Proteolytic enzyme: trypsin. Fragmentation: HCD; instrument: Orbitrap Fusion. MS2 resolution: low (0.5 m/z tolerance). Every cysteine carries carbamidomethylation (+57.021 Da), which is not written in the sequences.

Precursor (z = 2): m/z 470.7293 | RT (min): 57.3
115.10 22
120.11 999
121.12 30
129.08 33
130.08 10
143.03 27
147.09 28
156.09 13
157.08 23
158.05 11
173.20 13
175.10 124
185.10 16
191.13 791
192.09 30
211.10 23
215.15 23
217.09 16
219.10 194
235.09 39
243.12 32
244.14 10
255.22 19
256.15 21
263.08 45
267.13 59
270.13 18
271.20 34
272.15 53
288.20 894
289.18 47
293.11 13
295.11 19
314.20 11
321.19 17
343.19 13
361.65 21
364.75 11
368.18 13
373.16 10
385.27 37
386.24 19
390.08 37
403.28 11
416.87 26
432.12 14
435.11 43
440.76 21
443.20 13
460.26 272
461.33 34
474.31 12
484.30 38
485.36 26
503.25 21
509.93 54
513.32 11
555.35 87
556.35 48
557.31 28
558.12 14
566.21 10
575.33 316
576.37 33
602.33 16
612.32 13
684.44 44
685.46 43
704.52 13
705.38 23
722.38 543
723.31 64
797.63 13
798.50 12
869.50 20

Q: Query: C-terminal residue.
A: Arginine (R)

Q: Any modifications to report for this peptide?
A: Negative.

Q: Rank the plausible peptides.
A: AFFDGDIR - 0.90 or AFFDGDLR - 0.10
The sequence fits with Ile and with Leu.

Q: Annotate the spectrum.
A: immonium F 120.11 | y1-H2O 157.08 | y1 175.10 | a2 191.13 | b2 219.10 | y2-NH3 271.20 | y2 288.20 | y6^2+ 361.65 | y3-H2O 385.27 | y4 460.26 | y4 isotope 461.33 | y5 575.33 | y5 isotope 576.37 | y6-NH3 705.38 | y6 722.38 | y6 isotope 723.31

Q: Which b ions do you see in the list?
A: b2.